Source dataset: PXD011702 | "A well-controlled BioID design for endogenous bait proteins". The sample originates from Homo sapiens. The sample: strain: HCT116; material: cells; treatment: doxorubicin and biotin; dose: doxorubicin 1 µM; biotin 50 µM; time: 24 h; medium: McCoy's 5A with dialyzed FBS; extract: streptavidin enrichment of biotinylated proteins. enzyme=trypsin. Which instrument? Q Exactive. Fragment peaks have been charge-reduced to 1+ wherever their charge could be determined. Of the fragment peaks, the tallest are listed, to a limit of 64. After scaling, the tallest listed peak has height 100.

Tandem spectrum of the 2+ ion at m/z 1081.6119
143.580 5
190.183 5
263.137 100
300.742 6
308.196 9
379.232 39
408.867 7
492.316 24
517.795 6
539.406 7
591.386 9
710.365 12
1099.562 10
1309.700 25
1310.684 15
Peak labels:
mz,ion
263.137,y2 +PF
1099.562,b9
1309.700,b11 +PL
308.196,int PLP
379.232,int PPLA
492.316,int PPLAL
591.386,int PPLALV
Proposed peptides:
#1 EFLPILQEEPLPPLALVPF (about even, 60%)
Measured neutral mass: 2161.209 Da